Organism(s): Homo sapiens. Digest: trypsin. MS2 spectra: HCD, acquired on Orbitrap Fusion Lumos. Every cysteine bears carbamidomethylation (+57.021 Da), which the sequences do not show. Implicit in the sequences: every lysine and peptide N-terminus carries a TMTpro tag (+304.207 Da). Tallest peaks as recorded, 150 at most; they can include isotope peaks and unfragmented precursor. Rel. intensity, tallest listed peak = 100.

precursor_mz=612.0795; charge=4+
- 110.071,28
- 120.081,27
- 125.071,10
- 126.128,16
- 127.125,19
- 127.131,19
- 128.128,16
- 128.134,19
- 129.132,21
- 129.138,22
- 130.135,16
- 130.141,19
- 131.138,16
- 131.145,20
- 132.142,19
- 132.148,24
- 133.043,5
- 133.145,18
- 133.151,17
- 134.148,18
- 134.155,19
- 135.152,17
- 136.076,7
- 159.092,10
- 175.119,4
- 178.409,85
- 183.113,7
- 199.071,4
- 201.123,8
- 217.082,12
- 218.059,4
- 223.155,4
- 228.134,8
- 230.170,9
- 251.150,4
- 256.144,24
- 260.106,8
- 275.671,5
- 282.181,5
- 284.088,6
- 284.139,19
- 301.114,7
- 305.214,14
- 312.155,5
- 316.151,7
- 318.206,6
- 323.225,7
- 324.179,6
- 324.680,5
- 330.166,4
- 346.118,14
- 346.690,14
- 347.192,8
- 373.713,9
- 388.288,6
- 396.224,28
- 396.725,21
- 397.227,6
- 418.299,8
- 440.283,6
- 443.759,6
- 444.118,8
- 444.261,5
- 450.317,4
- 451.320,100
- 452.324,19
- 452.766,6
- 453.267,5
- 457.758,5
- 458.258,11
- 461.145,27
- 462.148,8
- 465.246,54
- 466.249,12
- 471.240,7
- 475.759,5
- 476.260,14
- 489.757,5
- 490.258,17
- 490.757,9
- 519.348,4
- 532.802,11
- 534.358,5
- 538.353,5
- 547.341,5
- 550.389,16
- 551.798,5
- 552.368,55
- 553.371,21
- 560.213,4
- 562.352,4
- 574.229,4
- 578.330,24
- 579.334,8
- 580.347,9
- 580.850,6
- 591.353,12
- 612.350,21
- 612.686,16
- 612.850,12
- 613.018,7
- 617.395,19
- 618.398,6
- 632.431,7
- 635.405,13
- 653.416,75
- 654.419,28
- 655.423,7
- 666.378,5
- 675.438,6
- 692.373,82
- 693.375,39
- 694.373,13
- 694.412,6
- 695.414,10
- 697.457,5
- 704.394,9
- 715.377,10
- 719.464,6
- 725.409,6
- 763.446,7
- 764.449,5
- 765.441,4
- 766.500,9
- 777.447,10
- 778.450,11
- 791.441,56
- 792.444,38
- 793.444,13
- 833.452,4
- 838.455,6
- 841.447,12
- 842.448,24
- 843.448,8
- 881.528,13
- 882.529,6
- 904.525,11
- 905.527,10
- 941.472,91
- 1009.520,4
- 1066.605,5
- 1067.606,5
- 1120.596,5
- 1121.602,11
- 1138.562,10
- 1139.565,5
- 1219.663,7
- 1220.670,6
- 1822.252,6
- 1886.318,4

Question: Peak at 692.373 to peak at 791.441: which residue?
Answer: Observed 99.068, residue mass 99.068, matched to valine (V).

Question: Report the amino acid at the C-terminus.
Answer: That is lysine (K).

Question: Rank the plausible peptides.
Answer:
  CINVLSEVCGQDITTK (very high)

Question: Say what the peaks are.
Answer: 126.128: tag reporter | 127.125: tag reporter | 127.131: tag reporter | 128.128: tag reporter | 128.134: tag reporter | 129.132: tag reporter | 129.138: tag reporter | 130.135: tag reporter | 130.141: tag reporter | 131.138: tag reporter | 131.145: tag reporter | 132.142: tag reporter | 132.148: tag reporter | 133.043: imm(C(cam)) | 133.145: tag reporter | 133.151: tag reporter | 134.148: tag reporter | 134.155: tag reporter | 135.152: tag reporter | 301.114: internal GQD | 305.214: cleaved tag | 312.155: internal LSE-H2O | 316.151: internal SEV | 318.206: y3-H2O++ | 330.166: internal LSE | 346.118: internal CGQ | 451.320: y1 | 452.324: y1 iso1 | 461.145: internal CGQD | 462.148: internal CGQD iso1 | 465.246: b1 | 466.249: b1 iso1 | 534.358: y2-H2O | 552.368: y2 | 553.371: y2 iso1 | 578.330: b2 | 579.334: b2 iso1 | 635.405: y3-H2O | 653.416: y3 | 654.419: y3 iso1 | 655.423: y3 iso2 | 692.373: b3 | 693.375: b3 iso1 | 694.373: b3 iso2 | 763.446: a4 | 764.449: a4 iso1 | 766.500: y4 | 791.441: b4 | 792.444: b4 iso1 | 793.444: b4 iso2 | 881.528: y5 | 882.529: y5 iso1 | 904.525: b5 | 905.527: b5 iso1 | 1066.605: y7 | 1067.606: y7 iso1 | 1120.596: b7 | 1219.663: b8 | 1220.670: b8 iso1

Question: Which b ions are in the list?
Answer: b1, b2, b3, b4, b5, b7 and b8.